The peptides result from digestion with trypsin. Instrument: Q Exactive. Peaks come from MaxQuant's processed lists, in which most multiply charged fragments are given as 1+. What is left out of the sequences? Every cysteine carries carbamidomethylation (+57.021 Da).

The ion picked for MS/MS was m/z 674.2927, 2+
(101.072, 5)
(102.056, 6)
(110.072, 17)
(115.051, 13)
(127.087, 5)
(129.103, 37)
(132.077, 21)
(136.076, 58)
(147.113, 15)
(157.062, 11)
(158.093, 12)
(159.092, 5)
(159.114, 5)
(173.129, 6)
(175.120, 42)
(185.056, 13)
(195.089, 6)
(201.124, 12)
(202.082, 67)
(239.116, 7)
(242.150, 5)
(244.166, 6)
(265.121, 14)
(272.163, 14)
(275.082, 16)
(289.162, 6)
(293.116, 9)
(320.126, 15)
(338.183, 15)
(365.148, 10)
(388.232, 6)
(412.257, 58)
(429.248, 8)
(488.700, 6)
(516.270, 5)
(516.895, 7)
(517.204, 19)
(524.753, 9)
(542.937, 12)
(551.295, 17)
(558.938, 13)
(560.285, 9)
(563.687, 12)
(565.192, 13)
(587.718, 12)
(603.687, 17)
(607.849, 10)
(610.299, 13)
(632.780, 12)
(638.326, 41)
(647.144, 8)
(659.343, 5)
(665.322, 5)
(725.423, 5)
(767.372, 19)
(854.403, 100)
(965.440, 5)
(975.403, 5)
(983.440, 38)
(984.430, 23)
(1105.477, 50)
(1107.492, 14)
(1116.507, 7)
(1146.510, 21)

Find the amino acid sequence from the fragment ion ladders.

Charge 2+ and m/z 674.2927 put the neutral mass of the precursor at 1346.571 Da.

y ladder from the C-terminus, baseline water + proton = 19.018:
y1 175.120: +156.102 = R
y2 289.162: +114.042 = N
y3 388.232: +99.070 = V
y4 551.295: +163.063 = Y
y5 638.326: +87.031 = S
y6 767.372: +129.046 = E
y7 854.403: +87.031 = S
y8 983.440: +129.037 = E
y9 1146.510: +163.070 = Y
The gap from the last y ion to the whole peptide (MH+) is 201.07, which corresponds to a gap, perhaps N + S

b ladder, read from the N-terminal end, beginning with a proton (1.007):
b2 202.082: +201.075 = a gap, perhaps N + S
b3 365.148: +163.066 = Y

Combined: <201.075>YESESYVNR. These steps give only the mass of each gap.

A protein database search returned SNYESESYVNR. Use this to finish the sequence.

- SN: calculated 201.075, observed 201.075
The whole peptide comes to 1346.574 Da, against 1346.571 measured.

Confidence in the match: almost certain
Fragment assignments:
  175.12 y1
  289.16 y2
  388.23 y3
  551.30 y4
  638.33 y5
  767.37 y6
  854.40 y7
  983.44 y8
  1146.51 y9
  202.08 b2
  365.15 b3
  158.09 y1-NH3
  965.44 y8-H2O
  185.06 b2-NH3
  265.12 internal YE-CO
  293.12 internal YE
  102.06 immonium E
  136.08 immonium Y